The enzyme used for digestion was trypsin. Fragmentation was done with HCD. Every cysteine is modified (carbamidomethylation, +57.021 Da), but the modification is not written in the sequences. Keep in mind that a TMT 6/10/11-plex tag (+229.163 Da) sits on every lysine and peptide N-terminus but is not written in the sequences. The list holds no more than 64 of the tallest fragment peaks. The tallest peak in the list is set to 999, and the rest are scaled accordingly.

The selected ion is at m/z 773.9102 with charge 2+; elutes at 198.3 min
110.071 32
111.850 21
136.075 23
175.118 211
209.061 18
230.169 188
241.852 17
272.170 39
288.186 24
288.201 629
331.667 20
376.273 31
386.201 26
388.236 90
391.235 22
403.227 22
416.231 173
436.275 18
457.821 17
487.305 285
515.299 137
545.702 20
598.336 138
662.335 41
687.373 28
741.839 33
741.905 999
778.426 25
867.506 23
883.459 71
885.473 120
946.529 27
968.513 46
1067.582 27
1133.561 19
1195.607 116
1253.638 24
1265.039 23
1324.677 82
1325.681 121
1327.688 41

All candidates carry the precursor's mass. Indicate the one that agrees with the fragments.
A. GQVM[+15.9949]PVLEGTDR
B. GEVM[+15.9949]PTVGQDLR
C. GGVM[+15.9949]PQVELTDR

Answer: B, GEVM[+15.9949]PTVGQDLR. Ion matches (b and y): 1 for A, 8 for B and 2 for C.

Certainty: almost certain
Explained peaks: 741.905 [p-CH4SO 2+], 288.201 [y2], 487.305 [a3], 175.118 [y1], 230.169 [tag ion], 416.231 [b2], 598.336 [b4-CH4SO], 515.299 [b3], 885.473 [y8], 1195.607 [b10-CH4SO], 388.236 [a2], 968.513 [y9-CH4SO], 662.335 [b4], 687.373 [y6], 1067.582 [y10-CH4SO], 386.201 [y3-NH3], 403.227 [y3]